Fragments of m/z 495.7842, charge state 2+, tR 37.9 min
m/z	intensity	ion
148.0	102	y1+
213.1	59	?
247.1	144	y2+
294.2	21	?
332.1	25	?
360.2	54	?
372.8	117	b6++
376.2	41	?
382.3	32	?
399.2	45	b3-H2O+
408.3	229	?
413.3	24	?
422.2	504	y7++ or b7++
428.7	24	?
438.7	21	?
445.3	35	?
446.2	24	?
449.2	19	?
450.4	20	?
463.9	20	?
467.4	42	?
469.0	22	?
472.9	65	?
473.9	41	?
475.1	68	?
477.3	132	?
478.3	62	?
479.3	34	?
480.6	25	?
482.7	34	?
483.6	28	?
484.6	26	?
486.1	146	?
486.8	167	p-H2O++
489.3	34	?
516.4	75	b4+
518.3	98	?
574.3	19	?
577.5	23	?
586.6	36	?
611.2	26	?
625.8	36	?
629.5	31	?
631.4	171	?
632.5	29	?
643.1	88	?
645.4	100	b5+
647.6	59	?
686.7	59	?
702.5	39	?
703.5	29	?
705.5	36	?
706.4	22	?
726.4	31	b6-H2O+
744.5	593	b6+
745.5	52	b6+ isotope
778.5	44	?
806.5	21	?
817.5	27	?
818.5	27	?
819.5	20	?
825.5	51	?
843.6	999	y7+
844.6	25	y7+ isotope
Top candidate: FRLVEVVE
Confidence: moderate
Close rivals: RFLVEVVE (very low)
These differ by one swap of neighbours.
Measured neutral mass: 989.554 Da

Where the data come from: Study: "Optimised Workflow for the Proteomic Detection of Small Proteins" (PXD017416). The sample originates from Bacillus subtilis subsp. subtilis str. 168. enzyme=trypsin. Fragmentation mode: CID. Fragment masses are of low resolution, good to about 0.5 m/z.